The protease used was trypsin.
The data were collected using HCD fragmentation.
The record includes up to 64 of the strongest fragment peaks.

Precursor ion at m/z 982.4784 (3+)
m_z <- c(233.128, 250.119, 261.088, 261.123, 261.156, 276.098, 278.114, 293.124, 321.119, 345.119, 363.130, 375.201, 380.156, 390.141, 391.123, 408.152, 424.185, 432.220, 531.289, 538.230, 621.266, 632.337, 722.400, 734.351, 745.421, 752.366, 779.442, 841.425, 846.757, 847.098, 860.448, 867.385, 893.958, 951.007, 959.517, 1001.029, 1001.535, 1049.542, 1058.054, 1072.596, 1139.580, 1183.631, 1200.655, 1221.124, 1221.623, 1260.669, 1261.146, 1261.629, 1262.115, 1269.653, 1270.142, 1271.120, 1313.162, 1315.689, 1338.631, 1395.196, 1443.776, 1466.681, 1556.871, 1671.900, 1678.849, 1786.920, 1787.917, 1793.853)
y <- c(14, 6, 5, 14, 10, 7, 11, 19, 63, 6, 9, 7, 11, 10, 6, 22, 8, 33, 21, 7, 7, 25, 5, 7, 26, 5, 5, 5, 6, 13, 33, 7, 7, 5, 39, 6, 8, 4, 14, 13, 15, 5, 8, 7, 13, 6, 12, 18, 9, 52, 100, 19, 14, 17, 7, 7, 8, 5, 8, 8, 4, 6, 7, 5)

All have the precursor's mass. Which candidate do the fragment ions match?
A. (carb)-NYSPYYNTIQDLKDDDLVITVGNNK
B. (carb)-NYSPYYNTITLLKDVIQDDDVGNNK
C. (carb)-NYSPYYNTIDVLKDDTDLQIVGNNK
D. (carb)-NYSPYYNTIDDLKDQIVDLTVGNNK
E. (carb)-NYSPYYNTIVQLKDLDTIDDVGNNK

(carb)-NYSPYYNTIDDLKDQIVDLTVGNNK, choice D.

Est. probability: 99%
Assigned peaks: 233.128: internal PY-28, 250.119: internal YN-28, 261.123: internal PY, 261.156: y2, 278.114: internal YN, 293.124: a2, 321.119: b2, 375.201: y3, 380.156: a3, 390.141: b3-18, 391.123: b3-17, 408.152: b3, 424.185: internal PYY, 432.220: y4, 531.289: y5, 538.230: internal PYYN, 632.337: y6, 722.400: y13^2+, 745.421: y7, 752.366: internal PYYNTI, 846.757: y22^3+, 847.098: y22^3+ iso1, 860.448: y8, 893.958: y16^2+, 959.517: y9, 1001.029: y18^2+, 1001.535: y18^2+ iso1, 1049.542: y19-17^2+, 1058.054: y19^2+, 1072.596: y10, 1139.580: y20^2+, 1183.631: y11-17, 1200.655: y11, 1221.124: y21^2+, 1221.623: y21^2+ iso1, 1261.146: y22-17^2+, 1269.653: y22^2+, 1313.162: y23^2+, 1315.689: y12, 1443.776: y13, 1556.871: y14, 1671.900: y15, 1786.920: y16, 1787.917: y16 iso1